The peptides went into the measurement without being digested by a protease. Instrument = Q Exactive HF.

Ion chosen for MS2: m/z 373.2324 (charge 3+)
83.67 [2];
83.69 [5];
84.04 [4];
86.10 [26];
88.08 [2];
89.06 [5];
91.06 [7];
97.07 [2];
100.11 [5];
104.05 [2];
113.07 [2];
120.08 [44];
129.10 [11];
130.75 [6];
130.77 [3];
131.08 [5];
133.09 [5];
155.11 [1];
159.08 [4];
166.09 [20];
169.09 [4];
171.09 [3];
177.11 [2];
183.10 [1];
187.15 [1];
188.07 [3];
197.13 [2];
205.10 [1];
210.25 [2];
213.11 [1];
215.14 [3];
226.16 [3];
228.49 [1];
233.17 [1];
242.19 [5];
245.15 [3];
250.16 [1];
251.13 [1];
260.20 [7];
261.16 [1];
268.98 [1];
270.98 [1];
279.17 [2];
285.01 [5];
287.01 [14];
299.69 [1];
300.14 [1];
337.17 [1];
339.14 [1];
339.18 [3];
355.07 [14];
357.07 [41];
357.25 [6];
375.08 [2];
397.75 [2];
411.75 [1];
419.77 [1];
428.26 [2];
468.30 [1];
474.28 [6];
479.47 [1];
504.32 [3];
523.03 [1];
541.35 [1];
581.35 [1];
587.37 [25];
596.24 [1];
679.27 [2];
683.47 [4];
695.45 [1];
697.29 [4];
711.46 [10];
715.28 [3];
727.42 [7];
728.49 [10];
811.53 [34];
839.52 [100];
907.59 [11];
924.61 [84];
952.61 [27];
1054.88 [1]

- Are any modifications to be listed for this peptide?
  No.

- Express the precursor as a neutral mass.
  It comes to 1116.675 Da, via (m/z − 1.00728) × 3.

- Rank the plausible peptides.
  VRSRVLQLF
P(correct): 99%

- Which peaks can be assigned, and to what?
  y1 166.09, y2 279.17, b4++ 250.16, b5++ 299.69, b6 711.46, b7 839.52, b8 952.61, y2-H2O 261.16, b2-NH3++ 120.08, b5-NH3 581.35, b7-NH3++ 411.75, b8-NH3++ 468.30, a6 683.47, a7 811.53, a8 924.61, immonium Q-NH3 84.04, immonium L/I 86.10

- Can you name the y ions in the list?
  y1 and y2.

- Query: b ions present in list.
  b4, b5, b6, b7 and b8.

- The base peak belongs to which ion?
  m/z 839.52 is due to b7, that is, the first 7 residues (VRSRVLQ), charge 1+.